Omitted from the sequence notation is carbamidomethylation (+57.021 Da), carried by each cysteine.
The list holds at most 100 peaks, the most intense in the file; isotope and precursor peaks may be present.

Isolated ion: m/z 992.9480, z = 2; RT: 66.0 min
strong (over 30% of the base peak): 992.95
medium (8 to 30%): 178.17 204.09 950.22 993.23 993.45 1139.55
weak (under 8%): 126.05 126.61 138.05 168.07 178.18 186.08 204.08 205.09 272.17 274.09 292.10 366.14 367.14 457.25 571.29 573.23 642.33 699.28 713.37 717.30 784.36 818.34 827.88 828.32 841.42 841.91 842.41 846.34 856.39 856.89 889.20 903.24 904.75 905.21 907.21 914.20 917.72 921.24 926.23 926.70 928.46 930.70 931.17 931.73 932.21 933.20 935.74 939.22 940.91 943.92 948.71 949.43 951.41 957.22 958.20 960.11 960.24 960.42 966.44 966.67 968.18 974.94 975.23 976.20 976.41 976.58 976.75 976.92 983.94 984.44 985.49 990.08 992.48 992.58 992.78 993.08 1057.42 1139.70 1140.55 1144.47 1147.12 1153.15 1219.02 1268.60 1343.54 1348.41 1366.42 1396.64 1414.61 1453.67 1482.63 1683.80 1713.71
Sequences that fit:
1. SWGSGGGQEPGGSQAAGGGQPR: 0.99
Molecular formula: C80H121N29O31
From protein: RELT-like protein 2 (Rell2, Q8BRJ3)
Residues: 192-213
Species: Mus musculus
Observed mass: 1983.881 Da
Interpreted peaks: 992.95 (precursor++), 1139.55 (y13), 993.45 (precursor++ iso1), 856.39 (y20++), 846.34 (b9), 983.94 (precursor-H2O++), 1268.60 (y14), 984.44 (precursor-H2O++ iso1), 571.29 (y6), 828.32 (b9-H2O), 272.17 (y2), 1713.71 (b20), 827.88 (y19++), 1414.61 (b16), 784.36 (y18++), 642.33 (y7), 717.30 (b8), 713.37 (y8), 1140.55 (y13 iso1), 1453.67 (y16), 985.49 (y11), 699.28 (b8-H2O), 841.42 (y9), 856.89 (y20++ iso1), 1343.54 (b15), 818.34 (a9), 928.46 (y10), 1396.64 (y15), 457.25 (y4), 1057.42 (b12), 1144.47 (b13), 949.43 (y21++), 940.91 (y21-NH3++)

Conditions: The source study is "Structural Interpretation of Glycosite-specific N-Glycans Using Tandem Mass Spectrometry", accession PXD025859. Sample details: organism: Mus musculus; material: brain; treatment: untreated; extract: C18 desalting, MAX then HILIC glycopeptide enrichment. The digest was prepared with trypsin. Acquisition: HCD on Orbitrap Fusion Lumos.